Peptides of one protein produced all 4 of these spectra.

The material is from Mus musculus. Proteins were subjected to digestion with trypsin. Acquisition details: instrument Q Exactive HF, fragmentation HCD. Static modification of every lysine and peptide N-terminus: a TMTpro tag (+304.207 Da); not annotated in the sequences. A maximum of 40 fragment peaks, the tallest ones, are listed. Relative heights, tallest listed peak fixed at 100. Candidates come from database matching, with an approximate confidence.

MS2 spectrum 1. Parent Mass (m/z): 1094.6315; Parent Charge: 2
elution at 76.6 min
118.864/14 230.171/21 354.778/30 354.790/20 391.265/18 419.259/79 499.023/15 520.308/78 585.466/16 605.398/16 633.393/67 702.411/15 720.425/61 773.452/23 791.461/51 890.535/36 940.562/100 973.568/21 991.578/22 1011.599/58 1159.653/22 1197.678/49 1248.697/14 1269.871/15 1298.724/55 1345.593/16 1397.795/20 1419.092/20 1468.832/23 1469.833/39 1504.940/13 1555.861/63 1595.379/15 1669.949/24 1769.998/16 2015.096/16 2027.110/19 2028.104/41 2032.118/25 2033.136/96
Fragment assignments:
- y10, 940.562
- y11, 1011.599
- y12, 1197.678
- y13, 1298.724
- y14, 1397.795
- y15, 1468.832
- y16, 1555.861
- y18, 1769.998
- b1, 419.259
- b2, 520.308
- b3, 633.393
- b4, 720.425
- b5, 791.461
- b6, 890.535
- b7, 991.578
- b9, 1248.697
- b4-H2O, 702.411
- b5-H2O, 773.452
- b7-H2O, 973.568
- b8-H2O, 1159.653
- a1, 391.265
- a3, 605.398
- y15 isotope, 1469.833
Peptide call: NTISAVTWAPAAVLGTVGR
How sure: firm, 99%

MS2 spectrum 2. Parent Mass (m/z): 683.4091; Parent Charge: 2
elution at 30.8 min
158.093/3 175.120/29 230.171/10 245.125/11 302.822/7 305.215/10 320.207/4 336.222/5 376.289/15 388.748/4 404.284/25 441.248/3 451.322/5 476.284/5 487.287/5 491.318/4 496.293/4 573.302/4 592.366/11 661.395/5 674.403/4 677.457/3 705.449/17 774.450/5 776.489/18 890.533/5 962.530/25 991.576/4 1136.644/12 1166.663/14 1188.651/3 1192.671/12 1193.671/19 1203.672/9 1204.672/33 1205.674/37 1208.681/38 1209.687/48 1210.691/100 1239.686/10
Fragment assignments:
- y1, 175.120
- y4, 476.284
- y7, 774.450
- y9, 962.530
- b1, 404.284
- b2, 491.318
- b3, 592.366
- b4, 705.449
- b5, 776.489
- b6, 890.533
- b7, 991.576
- y1-NH3, 158.093
- y2-NH3, 245.125
- y5-NH3, 573.302
- a1, 376.289
- a4, 677.457
- prec-H2O²⁺, 674.403
- tag ion, 305.215
Peptide call: VSTLANTLSR
How sure: firm, 99%

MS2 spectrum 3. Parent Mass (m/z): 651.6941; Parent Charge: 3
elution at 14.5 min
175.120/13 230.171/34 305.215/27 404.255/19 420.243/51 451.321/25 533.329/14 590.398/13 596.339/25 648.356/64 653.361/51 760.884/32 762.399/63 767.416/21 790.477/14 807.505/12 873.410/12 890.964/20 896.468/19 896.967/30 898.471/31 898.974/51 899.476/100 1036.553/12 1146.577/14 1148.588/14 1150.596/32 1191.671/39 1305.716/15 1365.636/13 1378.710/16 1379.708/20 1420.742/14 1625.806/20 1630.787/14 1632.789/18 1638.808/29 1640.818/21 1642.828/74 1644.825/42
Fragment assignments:
- y1, 451.321
- y4, 807.505
- y4²⁺, 404.255
- y8, 1191.671
- y8²⁺, 596.339
- y9, 1305.716
- y9²⁺, 653.361
- y10, 1420.742
- y11²⁺, 767.416
- b1, 420.243
- b2, 533.329
- b3, 648.356
- b4, 762.399
- y2-NH3, 590.398
- y4-NH3, 790.477
- tag ion, 305.215
Peptide call: DIDNPSAEAERK
How sure: firm, 99%

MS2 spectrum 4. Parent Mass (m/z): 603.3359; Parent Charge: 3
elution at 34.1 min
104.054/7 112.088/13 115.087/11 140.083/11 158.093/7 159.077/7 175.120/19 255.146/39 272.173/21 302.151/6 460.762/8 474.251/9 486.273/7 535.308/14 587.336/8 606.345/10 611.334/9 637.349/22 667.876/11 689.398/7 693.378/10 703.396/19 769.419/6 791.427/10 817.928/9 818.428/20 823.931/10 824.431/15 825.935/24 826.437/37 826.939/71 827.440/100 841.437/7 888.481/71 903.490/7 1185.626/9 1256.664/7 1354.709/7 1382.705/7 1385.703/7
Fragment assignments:
- y1, 175.120
- y2, 272.173
- y4, 474.251
- y5, 587.336
- y7, 791.427
- y8, 888.481
- y12²⁺, 637.349
- b2, 535.308
- b3, 606.345
- b4, 693.378
- b6²⁺, 460.762
- b9²⁺, 611.334
- b10²⁺, 667.876
- b11²⁺, 703.396
- y1-NH3, 158.093
- y2-NH3, 255.146
- y11-NH3, 1185.626
- y12-NH3, 1256.664
- y13-NH3, 1385.703
- b6-NH3, 903.490
- int. AS, 159.077
- int. PGF, 302.151
- int. PGFLA, 486.273
- immonium M, 104.054
- immonium R-NH3, 112.088
Peptide call: TEASARPGFLAMPR
How sure: firm, 99%

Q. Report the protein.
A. Perilipin-1 (Plin1, Q8CGN5).

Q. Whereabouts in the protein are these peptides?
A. VSTLANTLSR (221-230), NTISAVTWAPAAVLGTVGR (347-365), DIDNPSAEAERK (420-431), TEASARPGFLAMPR (471-484).

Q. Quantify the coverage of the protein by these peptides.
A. covered=55; length=517 residues; coverage=11%